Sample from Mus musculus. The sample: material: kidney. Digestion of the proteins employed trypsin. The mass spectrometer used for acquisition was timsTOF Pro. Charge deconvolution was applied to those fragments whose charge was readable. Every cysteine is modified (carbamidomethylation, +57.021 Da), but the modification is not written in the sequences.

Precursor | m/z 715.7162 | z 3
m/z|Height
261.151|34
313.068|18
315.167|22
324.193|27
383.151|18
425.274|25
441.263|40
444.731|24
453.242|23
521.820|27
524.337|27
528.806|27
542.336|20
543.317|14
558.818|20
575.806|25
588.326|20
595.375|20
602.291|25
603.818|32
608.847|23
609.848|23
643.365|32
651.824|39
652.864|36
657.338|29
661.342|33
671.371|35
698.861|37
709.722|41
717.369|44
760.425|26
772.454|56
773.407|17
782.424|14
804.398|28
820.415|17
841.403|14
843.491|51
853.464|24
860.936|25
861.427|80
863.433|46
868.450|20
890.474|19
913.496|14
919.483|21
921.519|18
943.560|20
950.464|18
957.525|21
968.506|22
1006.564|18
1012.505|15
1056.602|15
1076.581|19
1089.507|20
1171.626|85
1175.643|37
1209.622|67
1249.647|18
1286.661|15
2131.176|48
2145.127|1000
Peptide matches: {"PLK(+86.04)YAIAVNDLGTEYVHR": "40%", "none of these": "60%"}
Precursor neutral mass: 2144.127 Da
Ions assigned: p = 2145.127, b10 = 1171.626, y7 = 861.427, b6 = 772.454, b7 = 843.491, y11++ = 651.824, b12++ = 671.371, y6 = 804.398, b9++ = 528.806, y15++ = 860.936, b3 = 425.274, y10++ = 602.291, b9 = 1056.602